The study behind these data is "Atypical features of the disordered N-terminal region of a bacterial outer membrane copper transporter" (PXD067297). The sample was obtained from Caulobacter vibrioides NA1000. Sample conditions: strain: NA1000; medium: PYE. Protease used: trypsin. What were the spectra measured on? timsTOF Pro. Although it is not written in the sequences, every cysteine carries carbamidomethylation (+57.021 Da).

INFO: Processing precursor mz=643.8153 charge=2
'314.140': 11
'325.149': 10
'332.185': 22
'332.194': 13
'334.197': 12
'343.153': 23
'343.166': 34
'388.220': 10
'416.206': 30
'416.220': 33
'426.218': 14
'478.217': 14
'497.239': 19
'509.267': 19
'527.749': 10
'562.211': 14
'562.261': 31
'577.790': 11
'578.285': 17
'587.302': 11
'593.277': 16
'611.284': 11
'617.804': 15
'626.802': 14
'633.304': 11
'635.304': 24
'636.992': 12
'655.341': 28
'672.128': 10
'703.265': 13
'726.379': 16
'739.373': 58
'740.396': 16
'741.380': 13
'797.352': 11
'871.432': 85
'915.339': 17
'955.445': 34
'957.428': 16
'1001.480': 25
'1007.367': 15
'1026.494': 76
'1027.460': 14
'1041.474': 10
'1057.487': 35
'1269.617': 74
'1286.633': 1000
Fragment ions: 332.194 -> y3; 343.166 -> y7-H2O^2; 388.220 -> a4; 416.220 -> b4; 577.790 -> b12^2; 635.304 -> parent-NH3^2; 655.341 -> b7; 726.379 -> b8; 871.432 -> y9; 955.445 -> b10; 1026.494 -> b11; 1057.487 -> y11; 1286.633 -> parent
Putative IDs: {"TKGEPAAANDAKN": 0.90}
Modifications: none
Elemental formula: C52H87N17O21
Monoisotopic mass: 1285.6262 Da
Share of listed intensity explained: 69%
Bonds covered: 7 of 12
Protein: Sec translocon accessory complex subunit YajC (CCNA_02071, A0A0H3CB17)
Location: 91-103
Neutral mass: 1285.616 Da
Order not fixed by the main ion series: T1-K2, G3-E4, P5-A7, N9-D10